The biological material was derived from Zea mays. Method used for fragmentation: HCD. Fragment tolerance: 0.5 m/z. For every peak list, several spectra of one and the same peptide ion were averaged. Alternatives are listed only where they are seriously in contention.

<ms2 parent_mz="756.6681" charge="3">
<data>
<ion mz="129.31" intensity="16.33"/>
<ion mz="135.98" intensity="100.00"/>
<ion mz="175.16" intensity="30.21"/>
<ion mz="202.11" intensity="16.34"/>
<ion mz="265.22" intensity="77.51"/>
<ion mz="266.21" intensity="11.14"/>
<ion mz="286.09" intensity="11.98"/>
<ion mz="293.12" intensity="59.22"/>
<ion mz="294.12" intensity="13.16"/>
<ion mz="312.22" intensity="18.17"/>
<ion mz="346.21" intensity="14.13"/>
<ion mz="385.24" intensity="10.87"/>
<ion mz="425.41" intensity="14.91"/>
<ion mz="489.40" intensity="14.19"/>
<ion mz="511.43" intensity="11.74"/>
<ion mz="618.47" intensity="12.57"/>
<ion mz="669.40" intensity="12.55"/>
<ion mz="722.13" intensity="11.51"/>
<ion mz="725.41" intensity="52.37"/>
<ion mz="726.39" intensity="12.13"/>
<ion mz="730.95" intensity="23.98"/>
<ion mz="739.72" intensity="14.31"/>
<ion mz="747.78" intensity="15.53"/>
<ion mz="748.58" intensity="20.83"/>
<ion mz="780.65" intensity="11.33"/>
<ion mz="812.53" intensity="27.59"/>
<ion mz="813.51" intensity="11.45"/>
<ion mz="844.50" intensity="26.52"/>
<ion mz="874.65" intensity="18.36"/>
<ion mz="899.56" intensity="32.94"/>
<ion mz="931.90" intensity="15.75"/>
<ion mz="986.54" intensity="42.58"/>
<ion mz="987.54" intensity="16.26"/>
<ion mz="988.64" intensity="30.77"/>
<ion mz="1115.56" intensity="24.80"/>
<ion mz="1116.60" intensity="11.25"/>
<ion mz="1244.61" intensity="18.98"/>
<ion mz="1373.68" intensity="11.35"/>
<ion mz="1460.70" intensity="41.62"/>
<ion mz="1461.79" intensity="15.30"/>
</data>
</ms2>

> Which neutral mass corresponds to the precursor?
Applying (m/z − 1.00728) × 3 yields 2266.982 Da.

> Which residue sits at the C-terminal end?
R (arginine).

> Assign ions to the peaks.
{"175.16": "y1 +R", "312.22": "y2 +H", "425.41": "y3 +L", "725.41": "y6 +GNE", "812.53": "y7 +S", "899.56": "y8 +S", "986.54": "y9 +S", "1115.56": "y10 +E", "1244.61": "y11 +E", "1373.68": "y12 +E", "1460.70": "y13 +S", "730.95": "y13^2", "780.65": "y14^2 +V", "874.65": "y16^2 +ST", "931.90": "y17^2 +D", "988.64": "y18^2 +L", "293.12": "b2 +YE", "265.22": "a2", "135.98": "immonium Y", "726.39": "y6 M+1", "813.51": "y7 M+1", "987.54": "y9 M+1", "1116.60": "y10 M+1", "1461.79": "y13 M+1"}

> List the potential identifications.
YELDSTVSEEESSSGNELHR
Est. probability: 99%
Next best: none found